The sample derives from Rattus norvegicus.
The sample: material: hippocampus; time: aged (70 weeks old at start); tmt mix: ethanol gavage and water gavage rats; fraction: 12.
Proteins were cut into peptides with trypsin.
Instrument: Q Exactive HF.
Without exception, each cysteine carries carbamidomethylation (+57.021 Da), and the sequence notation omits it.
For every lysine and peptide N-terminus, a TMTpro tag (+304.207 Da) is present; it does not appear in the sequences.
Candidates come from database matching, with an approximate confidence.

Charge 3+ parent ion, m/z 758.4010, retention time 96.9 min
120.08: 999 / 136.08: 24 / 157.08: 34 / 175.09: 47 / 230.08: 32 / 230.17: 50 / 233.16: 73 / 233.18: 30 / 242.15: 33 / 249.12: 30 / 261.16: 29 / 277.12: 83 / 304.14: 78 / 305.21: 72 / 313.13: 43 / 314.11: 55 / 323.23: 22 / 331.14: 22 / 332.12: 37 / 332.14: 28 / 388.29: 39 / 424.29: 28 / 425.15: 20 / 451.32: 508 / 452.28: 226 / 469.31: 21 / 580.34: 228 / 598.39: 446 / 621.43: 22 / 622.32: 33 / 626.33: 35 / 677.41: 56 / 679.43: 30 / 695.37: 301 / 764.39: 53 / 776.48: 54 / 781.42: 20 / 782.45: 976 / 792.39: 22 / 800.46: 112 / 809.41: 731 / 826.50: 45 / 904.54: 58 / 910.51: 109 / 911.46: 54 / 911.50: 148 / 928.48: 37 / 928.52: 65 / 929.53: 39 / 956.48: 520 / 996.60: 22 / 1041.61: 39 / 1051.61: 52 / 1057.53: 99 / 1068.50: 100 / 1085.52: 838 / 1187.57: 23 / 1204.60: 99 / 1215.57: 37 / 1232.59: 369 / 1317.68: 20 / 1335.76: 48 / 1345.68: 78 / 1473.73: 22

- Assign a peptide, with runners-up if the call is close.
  {"FQDNFEFIQW(ox)FK": 0.90}

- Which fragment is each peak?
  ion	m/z
imm F	120.08
y3-H2O	782.45
b6	1085.52
b4	809.41
b5	956.48
y1	451.32
y2	598.39
b7	1232.59
b3	695.37
b2	580.34
b1	452.28
y4-NH3	911.50
y3	800.46
y4-H2O	910.51
b6-NH3	1068.50
a7	1204.60
a6	1057.53
FE internal	277.12
b8	1345.68
FI-CO internal	233.16
cleaved tag	305.21
y4	928.52
y11^2+	911.46
y5	1041.61
a5	928.48
b7-NH3	1215.57
IQ internal	242.15
DN internal	230.08
FE-CO internal	249.12
FI internal	261.16
a1	424.29
b9	1473.73
b4-NH3	792.39
QW(ox) internal	331.14
a4	781.42
a8	1317.68

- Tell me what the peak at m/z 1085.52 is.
  m/z 1085.52, ion b6, the first 6 residues (FQDNFE), charge 1+.

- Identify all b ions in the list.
  b1, b2, b3, b4, b5, b6, b7, b8 and b9.